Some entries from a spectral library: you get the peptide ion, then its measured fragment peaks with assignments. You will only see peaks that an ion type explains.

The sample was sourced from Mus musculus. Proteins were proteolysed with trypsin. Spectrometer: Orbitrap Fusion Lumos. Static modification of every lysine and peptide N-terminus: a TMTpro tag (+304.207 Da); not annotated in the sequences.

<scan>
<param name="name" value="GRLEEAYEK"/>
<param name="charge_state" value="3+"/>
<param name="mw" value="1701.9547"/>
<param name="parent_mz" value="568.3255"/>
<moz>136.075 259.672 305.214 307.700 362.236 436.744 451.320 501.311 518.334 562.352 580.362 614.393 732.467 743.432 760.464 814.463 861.512 872.479 889.505 932.548 943.513 960.543 1072.549 1095.611 1106.583 1123.606 1185.631 1224.654 1235.619 1252.648</moz>
<intensity>46 18 45 5 7 5 100 25 7 12 65 45 6 86 33 37 28 39 66 19 51 30 6 31 6 23 9 45 7 73</intensity>
<annotation>"Imm-Y" "b2^2+" "cleaved tag" "b3-NH3^2+" "b1" "b5-NH3^2+" "y1" "b2-NH3" "b2" "y2-H2O" "y2" "b3-NH3" "a4" "y3" "b4" "y4" "a5" "b5-NH3" "b5" "a6" "y5" "b6" "y6" "a7" "b7-NH3" "b7" "y7" "a8" "b8-NH3" "b8"</annotation>
</scan>
Conf.: 99%

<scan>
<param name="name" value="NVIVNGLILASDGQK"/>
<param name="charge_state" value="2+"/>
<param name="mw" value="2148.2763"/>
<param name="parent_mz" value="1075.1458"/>
<moz>305.214 419.257 451.320 490.330 518.325 603.414 631.409 636.400 730.477 751.426 838.460 844.517 901.543 909.496 1014.626 1022.584 1127.709 1240.796 1305.772 1419.809</moz>
<intensity>30 66 50 37 100 22 84 81 46 23 47 26 38 34 47 35 34 20 16 17</intensity>
<annotation>"cleaved tag" "b1" "y1" "a2" "b2" "a3" "b3" "y3" "b4" "y4" "y5" "b5" "b6" "y6" "b7" "y7" "b8" "b9" "y10" "y11"</annotation>
</scan>
Conf.: 99%

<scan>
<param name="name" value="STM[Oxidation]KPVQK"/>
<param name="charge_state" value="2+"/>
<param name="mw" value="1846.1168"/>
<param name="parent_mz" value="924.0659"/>
<moz>305.214 364.251 392.246 451.319 465.299 493.293 536.819 561.364 576.330 579.378 604.404 634.879 640.331 678.447 757.486 775.498 1008.632 1044.630 1072.631 1105.684 1204.751 1207.797 1268.747 1290.833 1332.809 1391.882 1396.817</moz>
<intensity>34 4 16 32 6 13 3 4 10 27 5 3 4 5 3 100 61 10 15 5 19 11 5 5 15 2 6</intensity>
<annotation>"cleaved tag" "a1" "b1" "y1" "a2" "b2" "b4^2+" "y2-H2O" "b3-CH4SO" "y2" "y5^2+" "b6^2+" "b3" "y3" "y4-H2O" "y4" "b4-CH4SO" "a4" "b4" "b5-CH4SO" "b6-CH4SO" "y5" "b6" "y6-CH4SO" "b7-CH4SO" "y7-CH4SO" "b7"</annotation>
</scan>
Conf.: 99%

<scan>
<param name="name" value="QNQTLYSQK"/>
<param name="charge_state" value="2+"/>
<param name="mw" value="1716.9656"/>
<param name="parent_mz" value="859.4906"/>
<moz>305.215 433.273 451.320 547.314 579.376 666.412 675.372 776.420 829.475 850.977 889.506 942.554 1043.617 1052.568 1285.697</moz>
<intensity>26 60 61 35 32 82 66 69 45 30 100 35 23 48 35</intensity>
<annotation>"cleaved tag" "b1" "y1" "b2" "y2" "y3" "b3" "b4" "y4" "parent-NH3^2+" "b5" "y5" "y6" "b6" "y8"</annotation>
</scan>
Conf.: 99%